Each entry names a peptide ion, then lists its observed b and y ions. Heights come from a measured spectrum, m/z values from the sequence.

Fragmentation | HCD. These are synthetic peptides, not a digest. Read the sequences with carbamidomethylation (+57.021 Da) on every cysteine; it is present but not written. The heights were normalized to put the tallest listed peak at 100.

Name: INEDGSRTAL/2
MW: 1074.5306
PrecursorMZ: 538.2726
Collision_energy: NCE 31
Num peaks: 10
132.102 16 y1
203.139 6 y2
228.134 31 b2
357.177 6 b3
547.320 13 y5
604.341 67 y6
719.368 65 y7
848.411 100 y8
944.443 6 b9
962.454 88 y9

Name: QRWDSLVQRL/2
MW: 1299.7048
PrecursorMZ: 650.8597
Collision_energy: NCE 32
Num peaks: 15
132.102 5 y1
285.167 28 b2
288.203 6 y2
416.262 11 y3
515.330 17 y4
585.312 66 b9++
586.273 69 b4
628.414 9 y5
673.305 14 b5
715.446 100 y6
786.389 35 b6
830.473 25 y7
885.458 45 b7
1013.516 15 b8
1016.552 58 y8

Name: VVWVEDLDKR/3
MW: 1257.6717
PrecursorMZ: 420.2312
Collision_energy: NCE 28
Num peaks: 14
175.119 10 y1
199.144 28 b2
266.166 4 y4++
303.214 54 y2
323.680 4 y5++
385.223 3 b3
388.201 9 y6++
418.241 7 y3
437.735 32 y7++
530.775 79 y8++
580.309 17 y9++
646.352 25 y5
775.394 100 y6
874.463 46 y7

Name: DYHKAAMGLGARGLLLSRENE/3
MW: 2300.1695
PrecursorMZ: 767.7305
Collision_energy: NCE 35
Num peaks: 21
148.060 4 y1
262.103 2 y2
416.156 32 b3
544.251 8 b4
615.289 6 b5
629.349 5 y11++
634.279 4 y5
657.860 2 y12++
714.402 2 y13++
742.913 8 y14++
747.363 4 y6
777.914 1 b15++
808.433 12 y15++
843.951 27 y16++
860.447 4 y7
877.972 2 b17++
879.470 100 y17++
943.517 60 y18++
973.531 1 y8
1012.047 5 y19++
1030.553 6 y9

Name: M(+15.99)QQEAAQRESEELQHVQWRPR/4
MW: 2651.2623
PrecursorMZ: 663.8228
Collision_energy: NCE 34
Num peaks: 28
175.119 7 y1
272.172 11 y2
276.101 17 b2
326.851 1 y7+++
404.160 7 b3
421.243 6 y6++
489.773 11 y7++
493.260 1 y11+++
533.202 3 b4
553.802 7 y8++
610.344 21 y9++
614.352 4 y4
617.319 7 y14+++
660.005 10 y15+++
674.865 13 y10++
683.684 32 y16+++
707.363 61 y17+++
739.387 10 y11++
742.411 13 y5
750.377 82 y18+++
782.903 13 y12++
793.063 100 y19+++
835.750 17 y20+++
841.479 6 y6
847.424 8 y13++
978.538 3 y7
989.504 3 y15++
1106.597 1 y8

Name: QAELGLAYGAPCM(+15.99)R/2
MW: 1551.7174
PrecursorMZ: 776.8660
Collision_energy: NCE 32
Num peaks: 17
175.119 15 y1
200.103 60 b2
322.154 2 y2
329.146 89 b3
442.230 11 b4
499.251 12 b5
579.238 85 y4
612.335 11 b6
650.275 22 y5
683.372 8 b7
707.296 100 y6
870.360 91 y7
941.397 97 y8
1054.481 23 y9
1111.502 74 y10
1224.586 28 y11
1353.629 15 y12

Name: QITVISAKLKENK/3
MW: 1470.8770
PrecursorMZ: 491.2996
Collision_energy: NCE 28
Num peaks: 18
147.113 6 y1
242.150 30 b2
261.156 8 y2
343.198 4 b3
390.198 2 y3
415.758 1 y7++
442.266 3 b4
459.274 9 y8++
515.816 23 y9++
518.293 3 y4
565.351 14 y10++
615.874 100 y11++
631.377 4 y5
663.393 3 b12++
759.472 2 y6
830.509 2 y7
917.541 7 y8
1030.625 5 y9